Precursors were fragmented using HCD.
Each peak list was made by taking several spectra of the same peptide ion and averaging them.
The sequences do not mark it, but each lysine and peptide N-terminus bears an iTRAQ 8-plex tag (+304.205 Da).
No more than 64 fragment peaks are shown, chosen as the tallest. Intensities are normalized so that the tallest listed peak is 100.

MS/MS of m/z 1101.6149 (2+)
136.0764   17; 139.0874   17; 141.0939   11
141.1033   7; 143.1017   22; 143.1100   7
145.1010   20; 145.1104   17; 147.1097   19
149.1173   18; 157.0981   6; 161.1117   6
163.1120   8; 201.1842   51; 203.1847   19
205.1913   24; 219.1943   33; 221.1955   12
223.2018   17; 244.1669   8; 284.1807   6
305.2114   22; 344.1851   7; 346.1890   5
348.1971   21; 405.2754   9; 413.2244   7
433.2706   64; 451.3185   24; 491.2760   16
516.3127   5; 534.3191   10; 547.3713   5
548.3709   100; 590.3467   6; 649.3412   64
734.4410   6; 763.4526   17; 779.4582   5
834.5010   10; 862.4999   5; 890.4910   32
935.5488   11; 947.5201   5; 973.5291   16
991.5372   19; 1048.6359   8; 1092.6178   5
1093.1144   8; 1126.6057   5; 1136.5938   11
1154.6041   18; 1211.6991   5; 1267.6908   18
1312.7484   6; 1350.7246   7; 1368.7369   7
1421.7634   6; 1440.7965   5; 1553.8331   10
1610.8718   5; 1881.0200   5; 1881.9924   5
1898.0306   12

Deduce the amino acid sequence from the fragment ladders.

The precursor, m/z 1101.6149 with charge state 2+, has neutral mass 2201.215 Da.

The y series is read from the C-terminus and starts from water plus a proton (19.018):
y1 451.3185: +432.3007 = K(+304.21)
y2 548.3709: +97.0524 = P
y4 763.4526: +215.0817 = a gap that fits N + T, or Q + S (order open)
y5 834.5010: +71.0484 = A
y6 935.5488: +101.0478 = T
y7 1048.6359: +113.0871 = L/I
y8 1211.6991: +163.0632 = Y
y9 1312.7484: +101.0493 = T
y10 1440.7965: +128.0481 = Q
Remainder from the last y ion to MH+: 761.43 = an unassigned stretch

b ladder from the N-terminus, baseline proton = 1.007:
b1 433.2706: +432.2633 = Q with the terminal +304.21
b2 534.3191: +101.0485 = T
b3 649.3412: +115.0221 = D
b5 890.4910: +241.1498 = a gap that fits L/I + Q (order open)
b6 991.5372: +101.0462 = T
b7 1154.6041: +163.0669 = Y
b8 1267.6908: +113.0867 = L/I
b9 1368.7369: +101.0461 = T
b11 1553.8331: +185.0962 = a gap that fits A + N, or G + Q (order open)
Difference between MH+ less water and the last b ion: 630.38 = an unassigned stretch

From b 649.3412, y 1440.7965 and the neutral mass: 113.09 = L/I
From b 1553.8331, y 763.4526 and the neutral mass: 114.06 = N
From b 1553.8331, y 548.3709 and the neutral mass: 101.03 = T

The spectrum is assigned to QTDLQTYLTANTPK, calculated mass 2201.215 Da. Telling L from I takes more than these masses.

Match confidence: 99%
Peak annotations:
136.0764	immonium Y
305.2114	tag ion
405.2754	a1
433.2706	b1
451.3185	y1
516.3127	b2-H2O
534.3191	b2
548.3709	y2
649.3412	b3
763.4526	y4
834.5010	y5
862.4999	a5
890.4910	b5
935.5488	y6
973.5291	b6-H2O
991.5372	b6
1048.6359	y7
1092.6178	precursor-H2O(2+)
1093.1144	precursor-NH3(2+)
1126.6057	a7
1136.5938	b7-H2O
1154.6041	b7
1211.6991	y8
1267.6908	b8
1312.7484	y9
1350.7246	b9-H2O
1368.7369	b9
1421.7634	b10-H2O
1440.7965	y10
1553.8331	b11